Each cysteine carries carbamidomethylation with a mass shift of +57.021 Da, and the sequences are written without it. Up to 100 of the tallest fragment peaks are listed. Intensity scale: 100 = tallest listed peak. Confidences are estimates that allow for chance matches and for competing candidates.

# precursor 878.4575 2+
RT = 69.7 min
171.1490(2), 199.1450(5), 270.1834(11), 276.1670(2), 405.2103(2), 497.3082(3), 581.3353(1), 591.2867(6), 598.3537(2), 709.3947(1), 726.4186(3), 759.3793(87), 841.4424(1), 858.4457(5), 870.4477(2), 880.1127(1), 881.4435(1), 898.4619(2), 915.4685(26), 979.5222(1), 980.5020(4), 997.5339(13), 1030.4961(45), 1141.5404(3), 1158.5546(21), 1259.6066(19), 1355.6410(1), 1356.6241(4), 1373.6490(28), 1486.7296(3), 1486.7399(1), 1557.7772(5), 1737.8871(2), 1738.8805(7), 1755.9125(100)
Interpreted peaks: {"171.1490": "a2", "199.1450": "b2", "270.1834": "b3", "276.1670": "y2", "405.2103": "y3", "581.3353": "b6-H2O", "591.2867": "y4", "709.3947": "b7-H2O", "759.3793": "y6", "841.4424": "b8", "858.4457": "y7", "881.4435": "b9-NH3", "898.4619": "b9", "915.4685": "y8", "979.5222": "b10-H2O", "980.5020": "b10-NH3", "997.5339": "b10", "1355.6410": "y12-H2O", "1356.6241": "y12-NH3", "1373.6490": "y12", "1486.7296": "y13", "1557.7772": "y14", "1755.9125": "prec"}
Best candidate: VVALDTQNGVPAWETR (confidence 99%)
Elemental formula: C77H122N22O25 | Explained intensity: 74% | Backbone bonds with an ion: 9 of 15 | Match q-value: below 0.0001 | Protein match: Outer membrane protein assembly factor BamB (bamB, A0A5E6SQL4) | Location: 224-239 | Protein's organism: Pseudomonas fluorescens | Observed mass: 1754.900 Da | Order taken from the database: D5-N8, P11-A12, T15-R16

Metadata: Source species: Pseudomonas fluorescens. Experimental condition: material: cells; medium: BHI broth; time: 24 h growth; extract: whole-cell lysate, tryptic digest. The peptides result from digestion with trypsin. Measured on TripleTOF 6600.